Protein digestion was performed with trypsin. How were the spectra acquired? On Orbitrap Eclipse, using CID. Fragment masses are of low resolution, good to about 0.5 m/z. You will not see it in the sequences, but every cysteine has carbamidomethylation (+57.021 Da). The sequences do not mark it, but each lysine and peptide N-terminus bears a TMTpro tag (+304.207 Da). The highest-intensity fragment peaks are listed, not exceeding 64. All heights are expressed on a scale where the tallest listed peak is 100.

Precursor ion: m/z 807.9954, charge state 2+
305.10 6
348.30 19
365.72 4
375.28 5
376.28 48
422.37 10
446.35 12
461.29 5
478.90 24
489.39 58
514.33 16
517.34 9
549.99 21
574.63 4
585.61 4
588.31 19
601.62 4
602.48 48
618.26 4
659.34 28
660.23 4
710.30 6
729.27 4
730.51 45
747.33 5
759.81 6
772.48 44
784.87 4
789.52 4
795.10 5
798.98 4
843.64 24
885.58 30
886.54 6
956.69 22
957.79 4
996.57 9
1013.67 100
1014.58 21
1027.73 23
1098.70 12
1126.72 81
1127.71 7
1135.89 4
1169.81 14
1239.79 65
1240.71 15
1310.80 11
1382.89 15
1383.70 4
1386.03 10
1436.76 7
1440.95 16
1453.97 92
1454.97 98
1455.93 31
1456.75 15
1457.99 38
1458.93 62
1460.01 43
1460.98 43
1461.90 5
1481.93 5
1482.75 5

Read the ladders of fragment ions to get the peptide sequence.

Precursor record: m/z 807.9954 | charge 2+ | neutral mass 1613.976 Da.

We read the y series from the C-terminus, starting from water plus a proton (19.018):
y(n) 375.28: +356.26 = a gap (residues unknown)
y(n) 446.35: +71.07 = A
y(n) 517.34: +70.99 = A
y(n) 588.31: +70.97 = A
y(n) 659.34: +71.03 = A
y(n) 772.48: +113.14 = L/I
y(n) 885.58: +113.10 = L/I
y(n) 1013.67: +128.09 = Q
y(n) 1126.72: +113.05 = L/I
y(n) 1239.79: +113.07 = L/I
Gap from the last y ion to MH+: 375.19 = A with the terminal +304.21

b-ion series, N-terminus onward, starting at 1.007 (a proton):
b1 376.28: +375.27 = A with the terminal +304.21
b2 489.39: +113.11 = L/I
b3 602.48: +113.09 = L/I
b4 730.51: +128.03 = Q
b5 843.64: +113.13 = L/I
b6 956.69: +113.05 = L/I
b7 1027.73: +71.04 = A
b8 1098.70: +70.97 = A
b9 1169.81: +71.11 = A
b(n) 1440.95: +271.14 = a gap that may be D + R (this step gives no order)
Step from the last b ion to MH+ less water: 156.02 = R

Across the two ladders, b 1440.95 to the complement of y 375.28: 200.24 = a gap that may be A + E, or L/I + S, or T + V (this step gives no order)

Partial sequence: ALLQLLAAAA[200.24]R. Each L may be isoleucine.

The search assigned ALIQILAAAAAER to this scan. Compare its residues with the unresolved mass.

Gap 200.24 -> AE (200.080)
Calculated mass 1613.979 Da; observed 1613.976 Da.

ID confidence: 0.99
Marked peaks:
ion	m/z
y3	375.28
y4	446.35
y5	517.34
y6	588.31
y7	659.34
y8	772.48
y9	885.58
y10	1013.67
y11	1126.72
y12	1239.79
b1	376.28
b2	489.39
b3	602.48
b4	730.51
b5	843.64
b6	956.69
b7	1027.73
b8	1098.70
b9	1169.81
b12	1440.95
y10-NH3	996.57
a1	348.30
a2	461.29
p-H2O^2+	798.98
y7 isotope	660.23
y9 isotope	886.54
b6 isotope	957.79
y10 isotope	1014.58
y11 isotope	1127.71
y12 isotope	1240.71